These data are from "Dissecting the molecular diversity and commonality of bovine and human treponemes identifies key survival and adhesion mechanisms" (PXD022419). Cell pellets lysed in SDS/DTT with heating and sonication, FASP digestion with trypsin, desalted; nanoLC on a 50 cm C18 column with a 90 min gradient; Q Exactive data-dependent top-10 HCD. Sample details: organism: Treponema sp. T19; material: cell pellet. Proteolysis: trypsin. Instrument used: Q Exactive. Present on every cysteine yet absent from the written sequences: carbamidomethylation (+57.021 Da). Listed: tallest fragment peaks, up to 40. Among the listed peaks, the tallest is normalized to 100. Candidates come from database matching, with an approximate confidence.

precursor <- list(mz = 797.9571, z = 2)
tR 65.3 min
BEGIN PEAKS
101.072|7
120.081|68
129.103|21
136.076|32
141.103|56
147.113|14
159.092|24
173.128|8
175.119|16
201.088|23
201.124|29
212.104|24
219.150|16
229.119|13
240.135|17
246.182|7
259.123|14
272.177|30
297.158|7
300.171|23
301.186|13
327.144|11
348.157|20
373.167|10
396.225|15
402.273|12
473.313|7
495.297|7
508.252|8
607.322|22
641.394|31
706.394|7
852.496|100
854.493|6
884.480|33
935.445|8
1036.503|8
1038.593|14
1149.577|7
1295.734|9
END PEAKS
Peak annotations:
mz,ion
147.113,y1 +K
246.182,y2 +V
402.273,y4 +GV
473.313,y5 +A
641.394,y7 +PA
852.496,y9 +PN
1038.593,y11 +SV
1295.734,y14 +GTV
300.171,b2 +IW
129.103,y1-H2O
272.177,a2
240.135,PAA internal
297.158,PAAG internal
396.225,PAAGV internal
495.297,PAAGVV internal
508.252,PNPAAG internal
159.092,imm. W
Leading candidate: IWGTVSVPNPAAGVVK, 99%
Mods: none; Formula: C74H119N19O20; Monoisotopic mass: 1593.8879 Da; Mass error: +7.4 ppm; Share of listed intensity explained: 43%; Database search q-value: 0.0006; Order not shown by the fragments: I1-W2, G3-V5, S6-V7, P8-N9, P10-A11, G13-V14